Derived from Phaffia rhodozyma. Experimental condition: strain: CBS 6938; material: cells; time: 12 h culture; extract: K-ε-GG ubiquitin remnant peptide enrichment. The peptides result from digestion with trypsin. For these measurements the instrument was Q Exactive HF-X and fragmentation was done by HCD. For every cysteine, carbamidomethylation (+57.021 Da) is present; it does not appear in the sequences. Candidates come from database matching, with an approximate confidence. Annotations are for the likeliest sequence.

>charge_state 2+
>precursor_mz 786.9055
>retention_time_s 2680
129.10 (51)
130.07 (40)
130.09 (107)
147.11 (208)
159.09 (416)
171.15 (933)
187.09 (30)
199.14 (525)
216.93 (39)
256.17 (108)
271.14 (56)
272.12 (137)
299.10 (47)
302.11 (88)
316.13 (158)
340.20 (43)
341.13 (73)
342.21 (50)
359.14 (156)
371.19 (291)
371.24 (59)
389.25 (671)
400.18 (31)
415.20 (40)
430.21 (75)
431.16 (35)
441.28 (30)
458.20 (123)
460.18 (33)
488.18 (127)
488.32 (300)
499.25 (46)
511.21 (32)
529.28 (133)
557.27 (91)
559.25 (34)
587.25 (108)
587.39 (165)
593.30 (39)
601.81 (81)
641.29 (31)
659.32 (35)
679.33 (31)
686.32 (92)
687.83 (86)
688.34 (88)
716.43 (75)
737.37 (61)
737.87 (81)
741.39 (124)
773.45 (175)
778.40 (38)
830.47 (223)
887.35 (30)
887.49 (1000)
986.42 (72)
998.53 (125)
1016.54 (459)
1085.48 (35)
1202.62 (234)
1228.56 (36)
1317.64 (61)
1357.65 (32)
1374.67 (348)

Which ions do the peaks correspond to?
147.11	y1 +K
389.25	y2 +K(gg)
488.32	y3 +V
587.39	y4 +V
716.43	y5 +E
773.45	y6 +G
830.47	y7 +G
887.49	y8 +G
1016.54	y9 +E
1202.62	y10 +W
601.81	y10 2+
1317.64	y11 +D
659.32	y11 2+
1374.67	y12 +G
687.83	y12 2+
737.37	y13 2+ +V
199.14	b2 +VV
256.17	b3 +G
371.19	b4 +D
557.27	b5 +W
686.32	b6 +E
986.42	b10
1085.48	b11 +V
129.10	y1-H2O
130.09	y1-NH3
371.24	y2-H2O
998.53	y9-H2O
593.30	y10-NH3 2+
1357.65	y12-NH3
171.15	a2
529.28	a5
272.12	int(VGD)
302.11	int(DW)
316.13	int(WE)
342.21	int(VK(gg))
359.14	int(GDW)
431.16	int(DWE)
441.28	int(VVK(gg))
458.20	int(VGDW)
488.18	int(GDWE)
159.09	imm(W)
688.34	y12 2+ isotope
737.87	y13 2+ isotope

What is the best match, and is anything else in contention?
#1 VVGDWEGGGEVVK(gg)K: 99%

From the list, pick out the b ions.
b2, b3, b4, b5, b6, b10 and b11.

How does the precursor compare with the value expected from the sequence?
The error is +1.3 ppm, given a calculated m/z of 786.9045.

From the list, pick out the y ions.
y1, y2, y3, y4, y5, y6, y7, y8, y9, y10, y11, y12 and y13.

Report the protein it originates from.
STM1-like N-terminal domain-containing protein (A0A0F7SWX1), residues 212 to 225.